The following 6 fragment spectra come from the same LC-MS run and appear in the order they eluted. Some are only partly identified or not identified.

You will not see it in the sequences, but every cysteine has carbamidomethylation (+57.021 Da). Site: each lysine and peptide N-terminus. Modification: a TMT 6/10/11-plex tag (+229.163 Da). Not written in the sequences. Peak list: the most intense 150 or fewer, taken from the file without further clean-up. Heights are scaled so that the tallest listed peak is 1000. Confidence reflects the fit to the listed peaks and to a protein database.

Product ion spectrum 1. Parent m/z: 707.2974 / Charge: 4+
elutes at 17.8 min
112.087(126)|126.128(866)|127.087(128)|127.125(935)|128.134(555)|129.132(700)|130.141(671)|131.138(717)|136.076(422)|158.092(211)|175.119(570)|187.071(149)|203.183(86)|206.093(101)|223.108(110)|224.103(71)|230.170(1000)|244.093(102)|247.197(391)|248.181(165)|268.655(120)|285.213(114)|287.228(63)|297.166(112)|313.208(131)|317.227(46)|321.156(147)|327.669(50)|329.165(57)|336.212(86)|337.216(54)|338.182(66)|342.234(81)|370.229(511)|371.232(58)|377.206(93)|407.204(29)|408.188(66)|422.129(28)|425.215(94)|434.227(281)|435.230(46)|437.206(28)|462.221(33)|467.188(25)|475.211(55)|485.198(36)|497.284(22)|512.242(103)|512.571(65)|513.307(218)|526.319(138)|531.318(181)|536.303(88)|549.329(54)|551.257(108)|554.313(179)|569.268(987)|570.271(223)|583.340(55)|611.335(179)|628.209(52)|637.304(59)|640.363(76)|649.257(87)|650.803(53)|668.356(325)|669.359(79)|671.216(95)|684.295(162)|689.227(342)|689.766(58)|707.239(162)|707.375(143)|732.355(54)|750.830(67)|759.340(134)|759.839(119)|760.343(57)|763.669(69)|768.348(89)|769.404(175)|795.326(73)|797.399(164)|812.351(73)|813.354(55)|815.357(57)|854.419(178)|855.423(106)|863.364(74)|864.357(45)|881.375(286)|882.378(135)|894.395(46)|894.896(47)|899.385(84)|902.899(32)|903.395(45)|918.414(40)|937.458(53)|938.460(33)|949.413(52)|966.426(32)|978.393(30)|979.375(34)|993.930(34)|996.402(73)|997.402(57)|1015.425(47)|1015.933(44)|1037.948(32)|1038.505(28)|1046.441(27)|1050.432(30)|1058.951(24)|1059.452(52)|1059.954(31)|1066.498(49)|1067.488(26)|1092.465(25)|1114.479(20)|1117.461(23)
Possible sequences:
* M(ox)GPS(ph)GGEGM(ox)EPERRDSQDGSSYR [toss-up]
* M(ox)GPSGGEGM(ox)EPERRDS(ph)QDGSSYR [long shot]
Protein: LIM and SH3 domain protein 1 (LASP1, Q14847)
Location: 131-153
Species: Homo sapiens
Annotated peaks (top candidate): imm. R-NH3 at 112.087, reporter ion at 126.128, reporter ion at 127.125, reporter ion at 128.134, reporter ion at 129.132, reporter ion at 130.141, reporter ion at 131.138, imm. Y at 136.076, y1-NH3 at 158.092, y1 at 175.119, whole tag at 230.170, internal GGE at 244.093, y2-NH3 at 321.156, y2 at 338.182, b2-CH4SO at 370.229, b2-CH4SO M+1 at 371.232, b1 at 377.206, y3-H2O at 407.204, y3-NH3 at 408.188, y3 at 425.215, b2 at 434.227, b2 M+1 at 435.230, y4 at 512.242, y5-H2O at 551.257, y5 at 569.268, y5 M+1 at 570.271, y6 at 684.295, y13-NH3++ at 768.348, y7-NH3 at 795.326, y7 at 812.351, y7 M+1 at 813.354, y8-H2O at 881.375, y8-H2O M+1 at 882.378, y8 at 899.385, y9-H2O at 996.402, y9-H2O M+1 at 997.402

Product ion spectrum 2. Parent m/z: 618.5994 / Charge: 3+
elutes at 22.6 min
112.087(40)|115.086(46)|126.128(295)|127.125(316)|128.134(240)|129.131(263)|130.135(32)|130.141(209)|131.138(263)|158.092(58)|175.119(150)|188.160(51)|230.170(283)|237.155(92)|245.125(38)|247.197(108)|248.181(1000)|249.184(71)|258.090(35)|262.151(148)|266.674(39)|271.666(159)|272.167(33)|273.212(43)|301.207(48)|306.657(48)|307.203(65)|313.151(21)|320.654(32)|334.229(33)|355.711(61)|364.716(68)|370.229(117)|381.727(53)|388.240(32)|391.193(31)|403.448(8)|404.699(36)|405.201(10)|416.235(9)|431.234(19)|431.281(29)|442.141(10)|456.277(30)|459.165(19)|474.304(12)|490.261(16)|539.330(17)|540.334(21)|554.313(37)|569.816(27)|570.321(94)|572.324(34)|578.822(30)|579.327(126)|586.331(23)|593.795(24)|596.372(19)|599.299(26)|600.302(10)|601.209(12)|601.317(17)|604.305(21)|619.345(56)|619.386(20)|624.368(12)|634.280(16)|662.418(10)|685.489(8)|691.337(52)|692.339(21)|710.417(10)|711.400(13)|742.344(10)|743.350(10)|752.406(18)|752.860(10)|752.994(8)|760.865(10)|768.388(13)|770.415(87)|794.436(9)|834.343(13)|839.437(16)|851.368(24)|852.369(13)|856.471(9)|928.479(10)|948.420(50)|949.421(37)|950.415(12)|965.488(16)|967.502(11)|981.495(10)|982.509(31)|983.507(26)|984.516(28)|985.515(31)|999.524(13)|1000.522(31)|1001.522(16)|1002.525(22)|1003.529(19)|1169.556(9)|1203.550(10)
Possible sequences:
* SRS(ph)VS(ph)PCSNVESR [near certain]
PTMs: phosphorylation on S3 and phosphorylation on S5
Precursor error: +1.1 ppm
Protein: Serine/arginine repetitive matrix protein 2 (SRRM2, Q9UQ35)
Location: 950-962
Species: Homo sapiens
Annotated peaks: imm. R-NH3 at 112.087, reporter ion at 126.128, reporter ion at 127.125, reporter ion at 128.134, reporter ion at 129.131, reporter ion at 130.135, reporter ion at 130.141, reporter ion at 131.138, y1-NH3 at 158.092, y1 at 175.119, whole tag at 230.170, b2++ at 237.155, y2-NH3 at 245.125, y2 at 262.151, b3-H3PO4++ at 271.666, b3-H3PO4++ M+1 at 272.167, b3++ at 320.654, y3 at 391.193, b5-H3PO4++ at 404.699, b5-H3PO4++ M+1 at 405.201, b2-NH3 at 456.277, internal PCSN at 459.165, y4 at 490.261, y5 at 604.305, y6 at 691.337, y6 M+1 at 692.339, y7-NH3 at 834.343, y7 at 851.368, y7 M+1 at 852.369, y8 at 948.420, y8 M+1 at 949.421

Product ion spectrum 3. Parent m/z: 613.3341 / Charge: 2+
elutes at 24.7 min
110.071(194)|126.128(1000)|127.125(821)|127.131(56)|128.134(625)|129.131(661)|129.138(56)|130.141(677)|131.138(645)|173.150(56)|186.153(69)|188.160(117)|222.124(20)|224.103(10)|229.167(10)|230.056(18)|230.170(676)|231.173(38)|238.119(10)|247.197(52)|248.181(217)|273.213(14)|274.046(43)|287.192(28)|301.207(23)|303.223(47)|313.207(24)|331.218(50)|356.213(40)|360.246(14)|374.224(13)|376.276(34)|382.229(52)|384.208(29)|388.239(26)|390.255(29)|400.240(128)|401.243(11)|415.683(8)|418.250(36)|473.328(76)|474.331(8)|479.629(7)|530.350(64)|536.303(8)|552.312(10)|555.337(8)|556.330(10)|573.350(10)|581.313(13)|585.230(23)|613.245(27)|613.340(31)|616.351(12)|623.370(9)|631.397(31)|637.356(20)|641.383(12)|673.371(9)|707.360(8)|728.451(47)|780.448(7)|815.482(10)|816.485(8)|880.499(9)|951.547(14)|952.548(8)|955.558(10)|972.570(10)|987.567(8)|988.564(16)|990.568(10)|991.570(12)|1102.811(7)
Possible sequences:
* TS(ph)PTGPK [very likely]
* T(ph)SPTGPK [long shot]
PTMs: phosphorylation on S2
Precursor error: +1.3 ppm
Protein: Microtubule-associated protein RP/EB family member 3 (MAPRE3, Q9UPY8)
Location: 161-167
Species: Homo sapiens
Annotated peaks (top candidate): reporter ion at 126.128, reporter ion at 127.125, reporter ion at 127.131, reporter ion at 128.134, reporter ion at 129.131, reporter ion at 129.138, reporter ion at 130.141, reporter ion at 131.138, whole tag at 230.170, whole tag M+1 at 231.173, a1 at 303.223, b1 at 331.218, y5-NH3++ at 356.213, y1 at 376.276, b2-H3PO4 at 400.240, b2-H3PO4 M+1 at 401.243, y2 at 473.328, y2 M+1 at 474.331, y3 at 530.350, y4 at 631.397, y5 at 728.451

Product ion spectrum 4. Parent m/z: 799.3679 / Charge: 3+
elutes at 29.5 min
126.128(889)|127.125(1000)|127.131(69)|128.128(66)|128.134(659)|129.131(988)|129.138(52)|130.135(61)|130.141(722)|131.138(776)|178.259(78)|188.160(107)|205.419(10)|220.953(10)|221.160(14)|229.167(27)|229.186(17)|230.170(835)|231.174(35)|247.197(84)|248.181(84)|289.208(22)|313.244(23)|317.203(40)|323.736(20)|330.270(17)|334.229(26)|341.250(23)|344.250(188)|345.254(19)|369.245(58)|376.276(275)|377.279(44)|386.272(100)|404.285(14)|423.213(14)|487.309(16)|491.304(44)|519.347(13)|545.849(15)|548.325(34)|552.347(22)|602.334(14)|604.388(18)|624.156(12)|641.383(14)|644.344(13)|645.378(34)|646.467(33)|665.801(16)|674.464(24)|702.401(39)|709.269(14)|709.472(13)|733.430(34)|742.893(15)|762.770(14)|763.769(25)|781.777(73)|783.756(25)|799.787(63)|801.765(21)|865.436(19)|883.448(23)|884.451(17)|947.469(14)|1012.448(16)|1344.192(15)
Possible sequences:
* SKPS(ph)SS(ph)EEDEGPGDK [long shot]
* SKPSS(ph)S(ph)EEDEGPGDK [long shot]
* SKPS(ph)S(ph)SEEDEGPGDK [long shot]
Protein: DNA repair protein complementing XP-C cells (XPC, Q01831)
Location: 394-408
Species: Homo sapiens
Annotated peaks (top candidate): reporter ion at 126.128, reporter ion at 127.125, reporter ion at 127.131, reporter ion at 128.128, reporter ion at 128.134, reporter ion at 129.131, reporter ion at 129.138, reporter ion at 130.135, reporter ion at 130.141, reporter ion at 131.138, whole tag at 230.170, whole tag M+1 at 231.174, a1 at 289.208, b1 at 317.203, y1 at 376.276, y1 M+1 at 377.279, y2 at 491.304, y3 at 548.325, y4 at 645.378, a2 at 646.467, b2 at 674.464, y5 at 702.401

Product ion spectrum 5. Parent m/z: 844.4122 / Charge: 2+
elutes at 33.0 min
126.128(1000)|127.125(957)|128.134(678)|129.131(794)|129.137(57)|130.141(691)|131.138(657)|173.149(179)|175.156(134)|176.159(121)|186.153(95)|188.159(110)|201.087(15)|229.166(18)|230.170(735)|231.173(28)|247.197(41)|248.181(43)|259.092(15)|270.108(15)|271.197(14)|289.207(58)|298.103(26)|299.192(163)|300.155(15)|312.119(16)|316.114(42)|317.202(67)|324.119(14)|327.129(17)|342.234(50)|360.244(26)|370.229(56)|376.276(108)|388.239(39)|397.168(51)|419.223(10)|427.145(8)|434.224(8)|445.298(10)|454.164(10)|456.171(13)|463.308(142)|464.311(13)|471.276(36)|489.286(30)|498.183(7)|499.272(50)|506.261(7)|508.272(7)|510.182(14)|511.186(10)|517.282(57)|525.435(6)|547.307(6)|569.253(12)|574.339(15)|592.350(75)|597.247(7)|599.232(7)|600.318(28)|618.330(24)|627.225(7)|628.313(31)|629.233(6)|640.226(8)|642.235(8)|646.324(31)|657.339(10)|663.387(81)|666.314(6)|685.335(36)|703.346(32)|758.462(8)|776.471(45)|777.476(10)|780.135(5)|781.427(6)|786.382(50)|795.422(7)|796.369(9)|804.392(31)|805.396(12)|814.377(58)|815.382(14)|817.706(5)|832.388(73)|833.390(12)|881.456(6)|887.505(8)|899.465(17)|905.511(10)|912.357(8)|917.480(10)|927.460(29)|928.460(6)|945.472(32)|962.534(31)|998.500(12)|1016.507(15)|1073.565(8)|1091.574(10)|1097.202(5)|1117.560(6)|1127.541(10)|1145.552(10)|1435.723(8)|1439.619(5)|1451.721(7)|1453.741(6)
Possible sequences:
* S(ph)AEEGELAESK [near certain]
PTMs: phosphorylation on S1
Precursor error: -1.2 ppm
Protein: 182 kDa tankyrase-1-binding protein (TNKS1BP1, Q9C0C2)
Location: 1666-1676
Species: Homo sapiens
Annotated peaks: reporter ion at 126.128, reporter ion at 127.125, reporter ion at 128.134, reporter ion at 129.131, reporter ion at 129.137, reporter ion at 130.141, reporter ion at 131.138, whole tag at 230.170, whole tag M+1 at 231.173, internal EEG-H2O at 298.103, internal GEL at 300.155, internal EEG at 316.114, b2-H3PO4 at 370.229, y1 at 376.276, b1 at 397.168, y2-H2O at 445.298, y2 at 463.308, y2 M+1 at 464.311, b3-H3PO4 at 499.272, a3 at 569.253, y3-H2O at 574.339, y3 at 592.350, b3 at 597.247, b4-H3PO4 at 628.313, y4 at 663.387, b5-H3PO4 at 685.335, y5-H2O at 758.462, y5 at 776.471, y5 M+1 at 777.476, p-H3PO4++ at 795.422, b6-H3PO4 at 814.377, b6-H3PO4 M+1 at 815.382, y6-H2O at 887.505, y6 at 905.511, b6 at 912.357, b7-H3PO4 at 927.460, b7-H3PO4 M+1 at 928.460, y7 at 962.534, b8-H3PO4 at 998.500, y8-H2O at 1073.565, y8 at 1091.574, b9-H3PO4 at 1127.541

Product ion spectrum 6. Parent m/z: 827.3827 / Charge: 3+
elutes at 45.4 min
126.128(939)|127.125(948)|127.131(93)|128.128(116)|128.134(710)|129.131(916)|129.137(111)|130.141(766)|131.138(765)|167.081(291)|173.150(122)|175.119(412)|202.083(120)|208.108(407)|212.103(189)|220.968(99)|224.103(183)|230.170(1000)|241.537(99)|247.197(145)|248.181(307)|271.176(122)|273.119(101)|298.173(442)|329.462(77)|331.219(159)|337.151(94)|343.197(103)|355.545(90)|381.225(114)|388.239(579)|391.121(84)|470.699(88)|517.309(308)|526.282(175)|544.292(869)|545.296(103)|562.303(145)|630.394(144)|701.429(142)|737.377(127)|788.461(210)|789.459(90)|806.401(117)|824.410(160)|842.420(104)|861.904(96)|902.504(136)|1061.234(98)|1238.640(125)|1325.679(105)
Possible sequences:
* TGSSPNS(ph)VSSS(ph)PTNSAITQLR [toss-up]
* TGSSPNS(ph)VS(ph)SSPTNSAITQLR [long shot]
* TGSSPNS(ph)VSS(ph)SPTNSAITQLR [long shot]
* TGSSPNS(ph)VSSSPT(ph)NSAITQLR [long shot]
Annotated peaks (top candidate): reporter ion at 126.128, reporter ion at 127.125, reporter ion at 127.131, reporter ion at 128.128, reporter ion at 128.134, reporter ion at 129.131, reporter ion at 129.137, reporter ion at 130.141, reporter ion at 131.138, y1 at 175.119, whole tag at 230.170, y2-NH3 at 271.176, internal NSA at 273.119, b1 at 331.219, internal ITQ at 343.197, b2 at 388.239, y4 at 517.309, b4-H2O at 544.292, b4-H2O M+1 at 545.296, b4 at 562.303, y5 at 630.394, y6 at 701.429, y7 at 788.461, y7 M+1 at 789.459, b7-H3PO4 at 842.420, y8 at 902.504

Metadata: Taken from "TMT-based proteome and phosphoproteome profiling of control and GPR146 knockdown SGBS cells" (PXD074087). Sample source (organism): Homo sapiens. Recorded for this sample: strain: SGBS; material: preadipocyte cells; extract: TiO2-enriched phosphopeptides; multiplexed conditions: control and GPR146 knockdown, 3 replicates each. The protease used was trypsin. Instrument: Orbitrap Fusion Lumos; fragmentation: HCD.